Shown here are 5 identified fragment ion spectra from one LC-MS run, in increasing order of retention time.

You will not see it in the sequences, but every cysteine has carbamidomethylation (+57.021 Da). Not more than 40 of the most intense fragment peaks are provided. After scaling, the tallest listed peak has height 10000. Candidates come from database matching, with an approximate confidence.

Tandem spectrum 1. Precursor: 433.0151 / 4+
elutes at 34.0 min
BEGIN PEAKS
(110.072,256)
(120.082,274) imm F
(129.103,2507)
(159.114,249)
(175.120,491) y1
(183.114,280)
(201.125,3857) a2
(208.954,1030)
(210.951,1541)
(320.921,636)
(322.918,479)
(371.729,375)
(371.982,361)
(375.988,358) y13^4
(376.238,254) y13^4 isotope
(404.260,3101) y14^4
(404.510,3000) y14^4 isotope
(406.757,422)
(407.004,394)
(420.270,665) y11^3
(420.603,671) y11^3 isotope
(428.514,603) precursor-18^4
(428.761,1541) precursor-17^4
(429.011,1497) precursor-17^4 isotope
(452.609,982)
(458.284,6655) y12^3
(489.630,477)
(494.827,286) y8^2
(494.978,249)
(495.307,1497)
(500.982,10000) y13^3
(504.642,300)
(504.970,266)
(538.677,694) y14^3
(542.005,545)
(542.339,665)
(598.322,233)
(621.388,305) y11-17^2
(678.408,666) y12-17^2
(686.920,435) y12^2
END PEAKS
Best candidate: DLKNGGRFVALKRVR
Estimated confidence: 0.90
Runners-up: nothing close
Explained intensity: 72%
Source protein: Cyclin-dependent kinase 6 (CDK6, Q00534)
Species: Homo sapiens
Neutral mass: 1728.031 Da
Order not fixed by the main ion series: G5-R7, F8-V14

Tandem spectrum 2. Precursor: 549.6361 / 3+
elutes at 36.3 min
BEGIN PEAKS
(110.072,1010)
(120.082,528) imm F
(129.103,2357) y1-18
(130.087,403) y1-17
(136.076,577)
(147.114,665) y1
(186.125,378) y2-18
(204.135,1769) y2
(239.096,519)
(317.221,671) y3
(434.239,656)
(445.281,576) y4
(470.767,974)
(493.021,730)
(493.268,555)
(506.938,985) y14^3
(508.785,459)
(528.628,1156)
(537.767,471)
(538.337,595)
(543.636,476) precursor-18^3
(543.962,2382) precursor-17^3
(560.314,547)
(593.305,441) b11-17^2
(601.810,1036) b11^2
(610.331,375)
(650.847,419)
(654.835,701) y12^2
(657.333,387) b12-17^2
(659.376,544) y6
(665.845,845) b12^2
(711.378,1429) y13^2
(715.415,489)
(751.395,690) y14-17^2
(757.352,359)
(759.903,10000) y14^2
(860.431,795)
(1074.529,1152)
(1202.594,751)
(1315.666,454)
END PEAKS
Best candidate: KPLFRGSSDVDQLGK
Estimated confidence: 0.99
Runners-up: nothing close
Explained intensity: 68%
Source protein: Cyclin-dependent kinase 6 (CDK6, Q00534)
Species: Homo sapiens
Neutral mass: 1645.886 Da
Order not fixed by the main ion series: F4-D9, V10-D11

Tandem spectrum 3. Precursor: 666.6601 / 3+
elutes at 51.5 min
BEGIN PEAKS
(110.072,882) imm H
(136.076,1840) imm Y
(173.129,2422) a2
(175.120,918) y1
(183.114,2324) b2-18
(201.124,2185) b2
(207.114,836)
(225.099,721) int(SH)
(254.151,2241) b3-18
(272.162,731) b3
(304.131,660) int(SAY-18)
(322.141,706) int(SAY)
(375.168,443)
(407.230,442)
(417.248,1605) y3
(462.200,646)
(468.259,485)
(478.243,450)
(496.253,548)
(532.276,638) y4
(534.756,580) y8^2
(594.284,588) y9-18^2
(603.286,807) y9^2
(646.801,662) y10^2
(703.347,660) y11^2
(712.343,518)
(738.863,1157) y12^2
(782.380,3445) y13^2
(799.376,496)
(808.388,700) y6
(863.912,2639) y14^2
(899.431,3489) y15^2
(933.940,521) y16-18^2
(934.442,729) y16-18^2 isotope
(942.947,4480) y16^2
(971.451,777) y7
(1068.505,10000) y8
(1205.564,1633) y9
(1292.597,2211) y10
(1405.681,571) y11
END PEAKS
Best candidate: ISAYSALSHPYFQ(deam)DLER
Estimated confidence: 0.99
Runners-up: nothing close
Explained intensity: 92%
Source protein: Cyclin-dependent kinase 6 (CDK6, Q00534)
Species: Homo sapiens
Neutral mass: 1996.958 Da
Order not fixed by the main ion series: F12-Q13, L15-E16

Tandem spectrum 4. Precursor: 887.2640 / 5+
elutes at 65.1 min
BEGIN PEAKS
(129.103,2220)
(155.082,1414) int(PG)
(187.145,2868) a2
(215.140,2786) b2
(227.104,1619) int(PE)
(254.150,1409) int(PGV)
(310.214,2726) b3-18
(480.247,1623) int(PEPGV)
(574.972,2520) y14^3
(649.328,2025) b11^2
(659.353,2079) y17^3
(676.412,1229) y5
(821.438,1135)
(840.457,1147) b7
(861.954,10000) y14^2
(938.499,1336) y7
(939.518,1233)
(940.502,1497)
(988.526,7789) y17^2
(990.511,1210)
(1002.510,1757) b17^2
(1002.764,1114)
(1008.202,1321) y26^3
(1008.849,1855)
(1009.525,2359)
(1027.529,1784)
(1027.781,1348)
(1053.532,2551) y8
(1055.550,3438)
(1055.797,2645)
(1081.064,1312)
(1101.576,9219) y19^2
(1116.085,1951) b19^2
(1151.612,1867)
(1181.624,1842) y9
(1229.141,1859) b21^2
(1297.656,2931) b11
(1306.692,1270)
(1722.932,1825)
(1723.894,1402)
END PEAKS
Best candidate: LTLVFEHVDQDLTTYLDKVPEPGVPTETIKDMMFQLLR
Estimated confidence: 0.90
Runners-up: nothing close
Explained intensity: 69%
Source protein: Cyclin-dependent kinase 6 (CDK6, Q00534)
Species: Homo sapiens
Neutral mass: 4431.284 Da
Order not fixed by the main ion series: L1-T2, L3-H7, V8-D11, T13-D17, K18-V19, P20-E21, P22-V24, P25-I29, F34-R38

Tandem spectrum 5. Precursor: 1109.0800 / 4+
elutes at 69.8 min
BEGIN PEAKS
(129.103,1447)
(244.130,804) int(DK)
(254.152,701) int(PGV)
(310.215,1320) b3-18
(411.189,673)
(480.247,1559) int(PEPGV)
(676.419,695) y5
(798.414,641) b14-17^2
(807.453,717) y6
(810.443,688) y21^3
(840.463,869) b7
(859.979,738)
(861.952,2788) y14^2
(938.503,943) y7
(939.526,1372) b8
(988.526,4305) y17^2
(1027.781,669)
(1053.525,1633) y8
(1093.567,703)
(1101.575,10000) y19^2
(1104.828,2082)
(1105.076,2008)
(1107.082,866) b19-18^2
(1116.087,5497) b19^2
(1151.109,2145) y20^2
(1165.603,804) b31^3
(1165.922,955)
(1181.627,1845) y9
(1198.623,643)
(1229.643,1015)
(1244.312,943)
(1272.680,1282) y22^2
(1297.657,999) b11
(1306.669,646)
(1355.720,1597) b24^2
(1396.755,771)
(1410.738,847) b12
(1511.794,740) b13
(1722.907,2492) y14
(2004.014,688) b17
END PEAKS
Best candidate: LTLVFEHVDQDLTTYLDKVPEPGVPTETIKDMMFQLLR isolated at M+1
Estimated confidence: 0.90
Runners-up: nothing close
Explained intensity: 79%
Source protein: Cyclin-dependent kinase 6 (CDK6, Q00534)
Species: Homo sapiens
Neutral mass: 4432.291 Da (M+1 peak)
Order not fixed by the main ion series: L1-H7, D9-D11, T14-L16, P20-E21, P22-V24, P25-I29, F34-R38

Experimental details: Species: Homo sapiens. Proteolysis: trypsin. Which fragmentation method? HCD.